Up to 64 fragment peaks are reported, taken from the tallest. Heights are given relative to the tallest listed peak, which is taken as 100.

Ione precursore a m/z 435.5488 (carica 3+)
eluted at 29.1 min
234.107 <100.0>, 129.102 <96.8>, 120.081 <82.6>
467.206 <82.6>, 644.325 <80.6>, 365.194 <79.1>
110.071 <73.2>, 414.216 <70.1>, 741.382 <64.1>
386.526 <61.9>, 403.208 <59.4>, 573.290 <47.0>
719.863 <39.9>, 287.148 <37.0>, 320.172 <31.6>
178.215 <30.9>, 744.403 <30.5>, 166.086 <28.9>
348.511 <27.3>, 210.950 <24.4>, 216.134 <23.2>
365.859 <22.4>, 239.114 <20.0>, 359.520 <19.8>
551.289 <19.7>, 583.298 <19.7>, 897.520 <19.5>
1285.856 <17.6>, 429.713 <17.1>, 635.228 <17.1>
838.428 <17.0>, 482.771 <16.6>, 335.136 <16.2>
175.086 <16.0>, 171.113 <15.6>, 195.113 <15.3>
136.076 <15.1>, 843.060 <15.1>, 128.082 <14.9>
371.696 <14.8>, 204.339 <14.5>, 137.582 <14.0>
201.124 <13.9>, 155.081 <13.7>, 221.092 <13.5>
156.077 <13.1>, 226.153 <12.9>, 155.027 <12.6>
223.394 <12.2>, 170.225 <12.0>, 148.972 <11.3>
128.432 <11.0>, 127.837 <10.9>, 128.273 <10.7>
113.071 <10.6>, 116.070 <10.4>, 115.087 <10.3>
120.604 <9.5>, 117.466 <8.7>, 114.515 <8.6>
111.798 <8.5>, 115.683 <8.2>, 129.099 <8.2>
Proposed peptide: RYM[Oxidation]PPAHRNF
Certainty: very strong
Monoisotopic mass: 1303.6244 Da | Precursor error: +0.1 ppm | Intensity explained: 45% | Protein match: Indoleamine 2,3-dioxygenase 1 (IDO1, P14902) | Protein's organism: Homo sapiens | Observed mass: 1303.625 Da
Peak identities:
166.086,y1
573.290,y4
287.148,y4++
644.325,y5
741.382,y6
838.428,y7
320.172,b2
467.206,b3
234.107,b3++
403.208,b3-CH4SO
414.216,p-CH4SO+++
110.071,imm(H)
120.081,imm(F)
136.076,imm(Y)

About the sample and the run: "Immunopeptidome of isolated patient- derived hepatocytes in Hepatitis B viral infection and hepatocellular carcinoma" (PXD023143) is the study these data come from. Sample organism: Homo sapiens. Sample conditions: extract: HLA-I bound peptides (immunoprecipitation). No enzymatic digestion preceded the measurement of these peptides. Run on Orbitrap Fusion Lumos, fragmented with HCD.